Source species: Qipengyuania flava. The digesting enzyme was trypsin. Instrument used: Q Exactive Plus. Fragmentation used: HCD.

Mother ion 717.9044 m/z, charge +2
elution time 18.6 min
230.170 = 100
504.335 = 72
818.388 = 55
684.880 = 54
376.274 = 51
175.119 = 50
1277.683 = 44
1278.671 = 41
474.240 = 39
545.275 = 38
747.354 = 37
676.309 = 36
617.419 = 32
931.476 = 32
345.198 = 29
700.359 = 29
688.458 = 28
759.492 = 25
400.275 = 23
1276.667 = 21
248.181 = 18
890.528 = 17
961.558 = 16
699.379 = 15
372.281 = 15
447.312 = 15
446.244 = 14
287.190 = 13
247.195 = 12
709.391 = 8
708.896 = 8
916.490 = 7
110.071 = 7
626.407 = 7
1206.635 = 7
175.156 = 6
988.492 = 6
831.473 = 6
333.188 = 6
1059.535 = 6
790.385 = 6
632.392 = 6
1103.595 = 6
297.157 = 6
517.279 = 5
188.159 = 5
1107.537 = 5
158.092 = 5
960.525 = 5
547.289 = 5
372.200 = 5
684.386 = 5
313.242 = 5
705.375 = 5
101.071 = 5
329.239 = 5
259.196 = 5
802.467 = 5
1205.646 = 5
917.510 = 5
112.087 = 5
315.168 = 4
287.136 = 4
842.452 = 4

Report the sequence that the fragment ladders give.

With a charge of 2+, the precursor at m/z 717.9044 amounts to 1433.794 Da as a neutral molecule.

y ions: C-terminus first, starting mass water plus a proton (19.018):
y1 376.274: +357.256 = K(+229.16)
y2 447.312: +71.038 = A
y3 504.335: +57.023 = G
y4 617.419: +113.084 = L/I
y5 688.458: +71.039 = A
y6 759.492: +71.034 = A
y7 890.528: +131.036 = M
y8 961.558: +71.030 = A
What remains between the final y ion and the whole peptide (MH+)? 473.24 = perhaps D + E, or M(+15.99) + P, after taking off the terminal +229.16 (order unknown)

b ladder (N-terminus first), start = proton (1.007):
b1 345.198: +344.191 = D with the terminal +229.16
b2 474.240: +129.042 = E
b3 545.275: +71.035 = A
b4 676.309: +131.034 = M
b5 747.354: +71.045 = A
b6 818.388: +71.034 = A
b7 931.476: +113.088 = L/I
b8 988.492: +57.016 = G
b9 1059.535: +71.043 = A
How far from the last b ion to MH+ minus water? 357.26 = K(+229.16)

Peptide matched to the spectrum: (tmt)-DEAMAAIGAK(tmt), computed mass 1433.795 Da. Telling L from I takes more than these masses.

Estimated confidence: 99%
Ion assignments: tag ion at 230.170, b1 at 345.198, y1 at 376.274, a2 at 446.244, y2 at 447.312, b2 at 474.240, y3 at 504.335, a3 at 517.279, b3 at 545.275, y4 at 617.419, b4 at 676.309, y5 at 688.458, precursor-H2O^2+ at 708.896, precursor-NH3^2+ at 709.391, b5 at 747.354, y6 at 759.492, b6 at 818.388, y7 at 890.528, b7 at 931.476, y8 at 961.558, b8 at 988.492, b9 at 1059.535